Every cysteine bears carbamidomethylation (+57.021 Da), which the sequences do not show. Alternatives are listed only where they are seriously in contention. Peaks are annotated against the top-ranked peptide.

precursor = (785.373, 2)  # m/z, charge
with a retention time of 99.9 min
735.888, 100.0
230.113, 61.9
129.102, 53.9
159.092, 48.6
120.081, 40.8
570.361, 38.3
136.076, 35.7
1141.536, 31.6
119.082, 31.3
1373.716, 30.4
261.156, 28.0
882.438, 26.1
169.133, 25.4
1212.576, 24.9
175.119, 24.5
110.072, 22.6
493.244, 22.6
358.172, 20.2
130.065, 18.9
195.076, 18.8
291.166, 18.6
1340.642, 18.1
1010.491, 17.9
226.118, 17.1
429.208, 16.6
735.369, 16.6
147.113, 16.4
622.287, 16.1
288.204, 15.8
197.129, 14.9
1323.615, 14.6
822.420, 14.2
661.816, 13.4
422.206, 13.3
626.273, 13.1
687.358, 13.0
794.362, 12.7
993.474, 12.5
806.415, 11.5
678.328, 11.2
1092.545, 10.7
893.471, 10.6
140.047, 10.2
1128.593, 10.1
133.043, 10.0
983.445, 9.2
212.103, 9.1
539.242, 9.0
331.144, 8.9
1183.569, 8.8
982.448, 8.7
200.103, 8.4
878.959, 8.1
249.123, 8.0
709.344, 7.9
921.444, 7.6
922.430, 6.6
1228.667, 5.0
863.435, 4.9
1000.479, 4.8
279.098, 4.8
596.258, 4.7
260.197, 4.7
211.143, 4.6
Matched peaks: 120.081 (F immonium), 129.102 (y1-18), 147.113 (y1), 212.103 (b2-18), 230.113 (b2), 291.166 (y3), 331.144 (internal QAM), 358.172 (b3), 422.206 (y4), 429.208 (b4), 493.244 (y5), 622.287 (y6), 661.816 (y12-18^2), 735.369 (y7), 882.438 (y8), 993.474 (y9-17), 1010.491 (y9), 1141.536 (y10), 1212.576 (y11), 1323.615 (y12-17), 1340.642 (y12)
Proposed sequence: TQQAMQFLEAMGSK (almost certain, 99%)
Modifications: none
Elemental formula: C66H108N18O22S2
Cleavages seen: 11 of 13
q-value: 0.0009
Observed mass: 1568.731 Da
Peptide ends: one end was not made by the enzyme

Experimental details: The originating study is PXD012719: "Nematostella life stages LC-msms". Biological source: Nematostella vectensis. The digesting enzyme was trypsin. Acquisition: HCD on Q Exactive.